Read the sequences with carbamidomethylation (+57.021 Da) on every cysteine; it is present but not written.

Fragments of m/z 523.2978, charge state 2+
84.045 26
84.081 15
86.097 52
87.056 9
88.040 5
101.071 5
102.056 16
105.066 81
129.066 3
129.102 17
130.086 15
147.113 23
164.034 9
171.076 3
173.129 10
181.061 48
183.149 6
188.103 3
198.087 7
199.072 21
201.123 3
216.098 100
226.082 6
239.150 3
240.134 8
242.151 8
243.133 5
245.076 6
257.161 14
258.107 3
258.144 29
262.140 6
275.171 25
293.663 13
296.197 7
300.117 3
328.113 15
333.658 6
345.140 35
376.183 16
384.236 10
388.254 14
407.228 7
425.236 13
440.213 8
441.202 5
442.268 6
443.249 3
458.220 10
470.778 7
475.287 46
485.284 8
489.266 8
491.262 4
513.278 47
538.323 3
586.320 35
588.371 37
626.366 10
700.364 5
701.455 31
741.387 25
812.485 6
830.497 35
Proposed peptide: SQEILSIQK
Certainty: 50%
Alternatives: SQELLSIQK, probability 50%
Mass alone cannot separate the I and L versions.
Peak assignments (first sequence):
- 147.113: y1 +K
- 275.171: y2 +Q
- 388.254: y3 +I
- 475.287: y4 +S
- 588.371: y5 +L
- 701.455: y6 +I
- 830.497: y7 +E
- 216.098: b2 +SQ
- 345.140: b3 +E
- 458.220: b4 +I
- 129.102: y1-H2O
- 130.086: y1-NH3
- 257.161: y2-H2O
- 258.144: y2-NH3
- 812.485: y7-H2O
- 470.778: y8-H2O++
- 198.087: b2-H2O
- 199.072: b2-NH3
- 328.113: b3-NH3
- 440.213: b4-H2O
- 441.202: b4-NH3
- 188.103: a2
- 173.129: LS-CO internal
- 201.123: LS internal
- 242.151: IQ internal
- 243.133: EI internal
- 258.107: QE internal
- 442.268: LSIQ internal
- 443.249: EILS internal
- 84.045: immonium E-H2O
- 84.081: immonium K-NH3
- 86.097: immonium L/I
- 101.071: immonium Q
- 102.056: immonium E
Likely interfering peptide: RLNELDENPINDK (3+), giving y2 262.140, y3 376.183, b3 384.236, y4 489.266, b4 513.278, y5 586.320, y6 700.364, b6 741.387

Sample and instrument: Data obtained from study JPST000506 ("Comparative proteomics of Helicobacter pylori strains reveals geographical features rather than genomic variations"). Sample conditions: organism: Helicobacter pylori. Proteolytic enzyme: trypsin.